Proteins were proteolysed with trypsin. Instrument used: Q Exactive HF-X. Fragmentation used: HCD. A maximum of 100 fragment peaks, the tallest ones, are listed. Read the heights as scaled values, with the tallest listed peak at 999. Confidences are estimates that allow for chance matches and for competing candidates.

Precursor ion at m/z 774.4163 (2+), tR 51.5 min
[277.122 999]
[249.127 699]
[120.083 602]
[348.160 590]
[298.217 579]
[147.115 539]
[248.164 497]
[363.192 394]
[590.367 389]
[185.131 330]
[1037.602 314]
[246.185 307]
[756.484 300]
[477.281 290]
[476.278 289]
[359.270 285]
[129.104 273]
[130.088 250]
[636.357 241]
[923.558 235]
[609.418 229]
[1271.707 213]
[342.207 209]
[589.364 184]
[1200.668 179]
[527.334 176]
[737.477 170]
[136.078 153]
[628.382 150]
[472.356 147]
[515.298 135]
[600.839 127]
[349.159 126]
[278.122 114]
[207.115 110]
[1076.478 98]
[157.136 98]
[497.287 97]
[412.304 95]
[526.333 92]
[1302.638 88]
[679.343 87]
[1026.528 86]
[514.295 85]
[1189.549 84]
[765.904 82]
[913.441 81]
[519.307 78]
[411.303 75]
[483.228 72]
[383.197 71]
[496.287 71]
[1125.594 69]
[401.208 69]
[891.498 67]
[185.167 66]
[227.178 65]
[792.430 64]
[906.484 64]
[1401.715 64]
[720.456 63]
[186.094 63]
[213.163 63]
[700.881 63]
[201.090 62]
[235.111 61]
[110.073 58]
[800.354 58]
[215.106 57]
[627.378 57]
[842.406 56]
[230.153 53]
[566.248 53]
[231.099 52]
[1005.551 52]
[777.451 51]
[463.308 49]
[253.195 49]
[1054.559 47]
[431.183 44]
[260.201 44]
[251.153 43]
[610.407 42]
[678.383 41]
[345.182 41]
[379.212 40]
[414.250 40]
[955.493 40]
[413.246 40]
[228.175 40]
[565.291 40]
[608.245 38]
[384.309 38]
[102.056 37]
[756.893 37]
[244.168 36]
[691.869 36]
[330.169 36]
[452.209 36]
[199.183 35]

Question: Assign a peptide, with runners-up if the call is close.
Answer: FEAYNWQHILVK
Reliability: 99%
Other possibilities: -

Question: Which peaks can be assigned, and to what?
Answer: 277.122 b2 | 249.127 a2 | 120.083 imm F | 348.160 b3 | 147.115 y1 | 1037.602 y8 | 246.185 y2 | 359.270 y3 | 129.104 y1-H2O | 130.088 y1-NH3 | 636.357 y10^2+ | 923.558 y7 | 609.418 y5 | 1271.707 y10 | 1200.668 y9 | 737.477 y6 | 136.078 imm Y | 472.356 y4 | 600.839 y9^2+ | 207.115 internal-AY-CO | 1076.478 b8 | 1302.638 b10 | 1189.549 b9 | 765.904 parent-NH3^2+ | 519.307 y8^2+ | 185.167 internal-LV-CO | 227.178 internal-IL | 1401.715 b11 | 720.456 y6-NH3 | 213.163 internal-LV | 700.881 y11^2+ | 201.090 internal-EA | 235.111 internal-AY | 110.073 imm H | 463.308 internal-HILV | 251.153 internal-HI | 379.212 internal-QHI | 228.175 y2-H2O | 608.245 b5-NH3 | 102.056 imm E | 691.869 y11-H2O^2+ | 452.209 internal-WQH | 199.183 internal-IL-CO

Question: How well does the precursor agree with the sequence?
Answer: Compared with the calculated m/z (774.4039), the error amounts to +16.0 ppm.

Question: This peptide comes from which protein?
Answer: Transketolase (tkt, A0AAW8R8E8, Carnobacterium divergens), residues 207 to 218 (not unique: other genes encoding it, 1).